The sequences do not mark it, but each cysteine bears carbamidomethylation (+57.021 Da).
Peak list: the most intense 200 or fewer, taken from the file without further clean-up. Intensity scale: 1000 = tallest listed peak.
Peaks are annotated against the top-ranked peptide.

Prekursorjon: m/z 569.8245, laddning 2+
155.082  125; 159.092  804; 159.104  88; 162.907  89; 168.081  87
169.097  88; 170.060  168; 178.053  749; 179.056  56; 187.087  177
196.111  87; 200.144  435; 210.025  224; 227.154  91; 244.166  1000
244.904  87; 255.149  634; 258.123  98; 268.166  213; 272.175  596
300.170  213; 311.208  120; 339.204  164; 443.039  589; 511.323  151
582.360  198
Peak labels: y2 +PK = 244.166, y5 +PGI = 511.323, y6 +A = 582.360, b2 +WL = 300.170, a2 = 272.175, int PG = 155.082, int AP = 169.097, int AW = 258.123, int PGI = 268.166, int APGI = 339.204, immonium W = 159.092
Possible sequences: {"WLAWAPGIPK": 0.90}
Modifications: none | Formula: C58H83N13O11 | Theoretical neutral mass: 1137.6335 Da | Intensity explained: 50% | Bonds covered: 4 of 9

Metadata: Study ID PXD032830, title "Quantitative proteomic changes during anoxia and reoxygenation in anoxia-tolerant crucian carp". Sample conditions: organism: Carassius carassius. Digestion: trypsin. These spectra were measured on Q Exactive.